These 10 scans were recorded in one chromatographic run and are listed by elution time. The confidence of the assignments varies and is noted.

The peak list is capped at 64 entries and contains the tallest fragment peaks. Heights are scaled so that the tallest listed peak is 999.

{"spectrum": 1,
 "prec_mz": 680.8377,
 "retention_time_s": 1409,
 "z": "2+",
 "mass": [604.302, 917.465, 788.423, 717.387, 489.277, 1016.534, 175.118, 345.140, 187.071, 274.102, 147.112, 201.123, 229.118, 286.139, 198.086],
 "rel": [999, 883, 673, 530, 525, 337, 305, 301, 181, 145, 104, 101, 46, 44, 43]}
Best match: ASGEVEAIDGVTGR (fairly high, 90%)
Modifications: none | Monoisotopic mass: 1359.6630 Da | Backbone bonds with an ion: 7 of 13 | Observed mass: 1359.661 Da | Order taken from the database: A1-E4, G10-G13
Fragment matches: 175.118: y1 | 187.071: int. GE | 198.086: b3-H2O | 201.123: int. VT | 229.118: int. EV | 274.102: int. SGE | 286.139: int. GEV | 345.140: b4 | 489.277: y5 | 604.302: y6 | 717.387: y7 | 788.423: y8 | 917.465: y9 | 1016.534: y10

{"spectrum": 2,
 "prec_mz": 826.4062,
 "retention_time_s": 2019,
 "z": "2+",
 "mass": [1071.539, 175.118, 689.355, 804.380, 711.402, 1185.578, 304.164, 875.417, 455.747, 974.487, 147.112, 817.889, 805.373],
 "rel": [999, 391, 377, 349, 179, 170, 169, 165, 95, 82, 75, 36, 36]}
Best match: VGFYNPVAN[+0.9840]EKQER (fairly high, 90%); else VGFYNPVANEKQ[+0.9840]ER (very low, 10%)
Too few site-determining ions to place the modification firmly.
Modifications: deamidation on N9 | Monoisotopic mass: 1650.8002 Da | Backbone bonds with an ion: 8 of 13 | Observed mass: 1650.798 Da | Order taken from the database: V1-F3, E10-E13
Fragment matches, taking the likeliest candidate: 175.118: y1 | 304.164: b3 | 689.355: y5 | 804.380: y6 | 817.889: precursor-NH3^2 | 875.417: y7 | 974.487: y8 | 1071.539: y9 | 1185.578: y10

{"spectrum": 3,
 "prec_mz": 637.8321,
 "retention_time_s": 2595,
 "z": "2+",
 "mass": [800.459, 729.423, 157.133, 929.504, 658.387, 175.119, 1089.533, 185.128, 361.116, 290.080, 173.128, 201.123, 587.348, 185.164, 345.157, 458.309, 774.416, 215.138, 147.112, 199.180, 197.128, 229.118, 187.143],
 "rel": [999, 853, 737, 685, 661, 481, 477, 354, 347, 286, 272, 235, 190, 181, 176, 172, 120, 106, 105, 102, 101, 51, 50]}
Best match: ALC[+57.0215]EAAAELVAR at M+1 (high, 99%)
Modifications: carbamidomethylation on C3 | Monoisotopic mass: 1272.6496 Da | Backbone bonds with an ion: 8 of 11 | Observed mass: 1273.650 Da (M+1 peak) | Order taken from the database: A1-L2, L9-A11
Fragment matches: 157.133: a2 | 175.119: y1 | 185.128: b2 | 290.080: int. C[+57.0215]E | 345.157: b3 | 361.116: int. C[+57.0215]EA | 458.309: y4 | 587.348: y5 | 658.387: y6 | 729.423: y7 | 800.459: y8 | 929.504: y9 | 1089.533: y10

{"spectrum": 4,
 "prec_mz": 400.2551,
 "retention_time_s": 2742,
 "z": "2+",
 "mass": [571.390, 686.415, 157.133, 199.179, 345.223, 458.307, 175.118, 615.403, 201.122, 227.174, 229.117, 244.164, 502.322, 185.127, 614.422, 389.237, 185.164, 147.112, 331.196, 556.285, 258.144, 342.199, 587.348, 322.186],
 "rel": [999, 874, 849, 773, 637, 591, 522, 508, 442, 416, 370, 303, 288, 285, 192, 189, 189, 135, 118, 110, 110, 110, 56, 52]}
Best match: DLLLVAR (very low, 35%); else DLILLGR (very low, 15%); else IN[+0.9840]LIIGR (very low, 10%); else something unlisted (low, 40%)
Different peptides fit this precursor.
Observed mass: 798.496 Da
Fragment matches, taking the likeliest candidate: 175.118: y1 | 199.179: int. LL-CO | 201.122: a2 | 227.174: int. LL | 229.117: b2 | 342.199: b3 | 345.223: y3 | 458.307: y4 | 571.390: y5

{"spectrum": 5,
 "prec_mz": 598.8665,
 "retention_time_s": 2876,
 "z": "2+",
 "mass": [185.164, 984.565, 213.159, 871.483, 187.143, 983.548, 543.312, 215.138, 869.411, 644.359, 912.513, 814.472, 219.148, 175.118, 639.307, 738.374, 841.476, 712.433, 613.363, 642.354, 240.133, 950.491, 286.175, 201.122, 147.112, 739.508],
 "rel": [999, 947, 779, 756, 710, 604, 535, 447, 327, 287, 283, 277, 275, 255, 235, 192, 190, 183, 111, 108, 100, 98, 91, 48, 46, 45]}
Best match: IVLGGLTPAVEK (high, 99%)
Modifications: none | Monoisotopic mass: 1195.7176 Da | Backbone bonds with an ion: 6 of 11 | Observed mass: 1195.718 Da | Order taken from the database: I1-V2, G5-L6, P8-E11
Fragment matches: 147.112: y1 | 185.164: a2 | 187.143: int. LT-CO | 213.159: b2 | 215.138: int. LT | 543.312: y5 | 644.359: y6 | 814.472: y8 | 871.483: y9 | 984.565: y10

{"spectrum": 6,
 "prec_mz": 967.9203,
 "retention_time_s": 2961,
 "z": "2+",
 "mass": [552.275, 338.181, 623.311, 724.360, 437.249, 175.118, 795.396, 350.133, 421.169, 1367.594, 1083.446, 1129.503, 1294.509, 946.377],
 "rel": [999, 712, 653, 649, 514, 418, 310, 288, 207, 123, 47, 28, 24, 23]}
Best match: DAYAFGGGLHC[+47.9847]ATADVYR (fairly high, 90%)
Modifications: trioxidation on C11 | Monoisotopic mass: 1933.8265 Da | Backbone bonds with an ion: 11 of 17 | Observed mass: 1933.826 Da | Order taken from the database: D1-Y3, G6-L9, H10-C11
Fragment matches: 175.118: y1 | 338.181: y2 | 350.133: b3 | 421.169: b4 | 437.249: y3 | 552.275: y4 | 623.311: y5 | 724.360: y6 | 795.396: y7 | 1083.446: y9 | 1294.509: b13-H2O | 1367.594: y13

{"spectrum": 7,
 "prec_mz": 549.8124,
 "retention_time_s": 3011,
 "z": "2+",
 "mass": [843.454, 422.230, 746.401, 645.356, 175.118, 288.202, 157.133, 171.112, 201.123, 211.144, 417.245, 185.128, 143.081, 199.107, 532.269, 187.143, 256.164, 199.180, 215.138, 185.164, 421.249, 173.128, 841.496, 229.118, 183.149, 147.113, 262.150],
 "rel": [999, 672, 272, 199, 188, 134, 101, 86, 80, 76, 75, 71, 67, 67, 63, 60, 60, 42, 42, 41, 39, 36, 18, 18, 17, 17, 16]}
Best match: AALPTLN[+0.9840]ELR (high, 99%)
Modifications: deamidation on N7 | Monoisotopic mass: 1097.6081 Da | Backbone bonds with an ion: 8 of 9 | Observed mass: 1097.610 Da | Order taken from the database: none
Fragment matches: 143.081: b2 | 157.133: int. AL-CO | 171.112: int. PT-CO | 175.118: y1 | 183.149: int. LP-CO | 185.128: int. AL | 187.143: int. TL-CO | 199.107: int. PT | 201.123: int. LN[+0.9840]-CO | 211.144: int. LP | 215.138: int. TL | 229.118: int. LN[+0.9840] | 256.164: b3 | 288.202: y2 | 417.245: y3 | 422.230: y7^2 | 532.269: y4 | 645.356: y5 | 746.401: y6 | 843.454: y7

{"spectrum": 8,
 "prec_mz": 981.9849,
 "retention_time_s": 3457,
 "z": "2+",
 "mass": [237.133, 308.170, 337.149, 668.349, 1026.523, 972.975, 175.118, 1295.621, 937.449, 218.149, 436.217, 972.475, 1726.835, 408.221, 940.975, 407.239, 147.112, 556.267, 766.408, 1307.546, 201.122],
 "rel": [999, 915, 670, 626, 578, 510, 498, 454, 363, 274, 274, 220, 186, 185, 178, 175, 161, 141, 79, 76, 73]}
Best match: VHAVNFPGDPYPIHIDAT (fairly high, 90%)
Modifications: none | Monoisotopic mass: 1961.9636 Da | Backbone bonds with an ion: 7 of 17 | Observed mass: 1961.955 Da | Order taken from the database: V1-H2, N5-F6, P7-D9, P10-Y11, P12-I13, H14-T18
Fragment matches: 237.133: b2 | 308.170: b3 | 407.239: b4 | 556.267: y5 | 668.349: b6 | 766.408: y7 | 937.449: b9 | 972.975: precursor-H2O^2 | 1026.523: y9 | 1295.621: y12 | 1726.835: y16

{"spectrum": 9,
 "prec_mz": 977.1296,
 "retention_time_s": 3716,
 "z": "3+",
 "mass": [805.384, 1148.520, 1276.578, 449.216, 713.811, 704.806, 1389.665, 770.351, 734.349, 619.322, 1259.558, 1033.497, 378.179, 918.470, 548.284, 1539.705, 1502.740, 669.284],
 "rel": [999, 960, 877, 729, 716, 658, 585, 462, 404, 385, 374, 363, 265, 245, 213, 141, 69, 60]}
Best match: TPGAVNAC[+57.0215]HLSC[+57.0215]SALLQDN[+0.9840]IADAVAC[+57.0215]AK at M+1 (fairly high, 90%)
Modifications: carbamidomethylation on C8, carbamidomethylation on C12, deamidation on N19 and carbamidomethylation on C26 | Monoisotopic mass: 2927.3576 Da | Backbone bonds with an ion: 12 of 27 | Observed mass: 2928.367 Da (M+1 peak) | Order taken from the database: T1-A14, C26-K28
Fragment matches: 378.179: y3 | 449.216: y4 | 548.284: y5 | 619.322: y6 | 669.284: b13-H2O^2 | 704.806: b14-H2O^2 | 713.811: b14^2 | 734.349: y7 | 770.351: b15^2 | 805.384: y8 | 918.470: y9 | 1033.497: y10 | 1148.520: y11 | 1259.558: y12-NH3 | 1276.578: y12 | 1389.665: y13 | 1502.740: y14 | 1539.705: b15

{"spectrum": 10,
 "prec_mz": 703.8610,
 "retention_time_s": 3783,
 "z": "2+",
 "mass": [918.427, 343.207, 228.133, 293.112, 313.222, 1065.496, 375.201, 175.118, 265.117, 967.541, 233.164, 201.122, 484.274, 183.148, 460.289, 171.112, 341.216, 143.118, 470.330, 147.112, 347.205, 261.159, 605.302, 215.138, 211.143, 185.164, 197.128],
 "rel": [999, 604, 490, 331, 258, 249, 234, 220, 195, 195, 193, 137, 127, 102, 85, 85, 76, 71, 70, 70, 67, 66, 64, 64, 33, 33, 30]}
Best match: IGGLFPTDFDPAR at M+1 (high, 99%)
Modifications: none | Monoisotopic mass: 1404.7038 Da | Backbone bonds with an ion: 7 of 12 | Observed mass: 1405.707 Da (M+1 peak) | Order taken from the database: I1-G2, P6-D8, F9-D10, P11-A12
Fragment matches: 143.118: a2 | 171.112: b2 | 175.118: y1 | 228.133: b3 | 233.164: int. LF-CO | 261.159: int. LF | 313.222: a4 | 341.216: b4 | 343.207: y3 | 375.201: int. GGLF | 605.302: y5 | 918.427: y8 | 1065.496: y9

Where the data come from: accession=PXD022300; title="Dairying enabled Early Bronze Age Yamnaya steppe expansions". Ancient dental calculus from individuals of the western Eurasian steppe, from the Eneolithic to the Late Bronze Age, was analysed by shotgun palaeoproteomics. The aim was to detect dietary milk proteins and their animal source, and to test whether dairying began at the start of the Early Bronze Age. Each run is one individual's calculus extract. Enzymatic digestion was performed using trypsin. Data acquired on Q Exactive HF.